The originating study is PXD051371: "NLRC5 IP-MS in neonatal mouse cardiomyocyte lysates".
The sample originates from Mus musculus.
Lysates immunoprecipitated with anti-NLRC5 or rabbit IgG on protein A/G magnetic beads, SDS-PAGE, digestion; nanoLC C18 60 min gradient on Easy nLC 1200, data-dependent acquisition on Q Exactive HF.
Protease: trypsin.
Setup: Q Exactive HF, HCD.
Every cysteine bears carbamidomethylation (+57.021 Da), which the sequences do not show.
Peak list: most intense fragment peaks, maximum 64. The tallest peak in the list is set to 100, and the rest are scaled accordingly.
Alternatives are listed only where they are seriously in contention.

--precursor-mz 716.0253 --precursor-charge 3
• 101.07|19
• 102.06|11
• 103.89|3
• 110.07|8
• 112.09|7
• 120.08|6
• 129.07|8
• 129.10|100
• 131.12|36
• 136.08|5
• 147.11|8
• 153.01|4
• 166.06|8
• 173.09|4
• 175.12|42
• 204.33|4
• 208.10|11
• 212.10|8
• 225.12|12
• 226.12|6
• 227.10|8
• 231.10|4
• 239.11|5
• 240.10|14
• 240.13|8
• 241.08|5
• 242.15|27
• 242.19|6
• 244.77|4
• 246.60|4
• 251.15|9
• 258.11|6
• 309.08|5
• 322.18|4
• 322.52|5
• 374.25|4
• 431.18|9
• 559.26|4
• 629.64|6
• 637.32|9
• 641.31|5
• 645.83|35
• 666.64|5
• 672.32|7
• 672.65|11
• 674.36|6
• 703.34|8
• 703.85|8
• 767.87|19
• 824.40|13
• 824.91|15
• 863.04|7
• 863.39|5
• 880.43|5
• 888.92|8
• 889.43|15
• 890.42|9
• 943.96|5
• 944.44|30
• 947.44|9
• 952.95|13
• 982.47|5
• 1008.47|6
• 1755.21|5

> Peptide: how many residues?
It contains 17 residues.

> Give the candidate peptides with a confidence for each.
LQQELEDKMEVEQQSRR
Probability: 99%
Other candidates: none

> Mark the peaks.
175.12 y1+ | 645.83 y10++ | 944.44 y15-NH3++ | 242.15 b2+ | 101.07 immonium Q | 767.87 y12++ | 824.91 y13++ 13C | 889.43 y14++ 13C | 952.95 y15++ | 824.40 y13++ | 225.12 b2-NH3+ | 102.06 immonium E | 637.32 y10-NH3++ | 703.85 y11++ 13C | 703.34 y11++ | 888.92 y14++ | 112.09 immonium R-NH3 | 672.32 b11++ | 1008.47 y16-NH3++ | 674.36 y5+ | 943.96 y15-H2O++ | 880.43 y14-NH3++

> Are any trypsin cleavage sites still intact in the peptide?
2, C-terminal to K8 and R16.

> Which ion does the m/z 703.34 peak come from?
The annotation at m/z 703.34 is y11++, which stands for the last 11 residues (DKMEVEQQSRR), charge 2+.

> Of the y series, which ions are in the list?
y1, y5, y10, y11, y12, y13, y14 and y15.

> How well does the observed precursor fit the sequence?
The theoretical value, m/z 716.0234, yields a relative error of +2.6 ppm.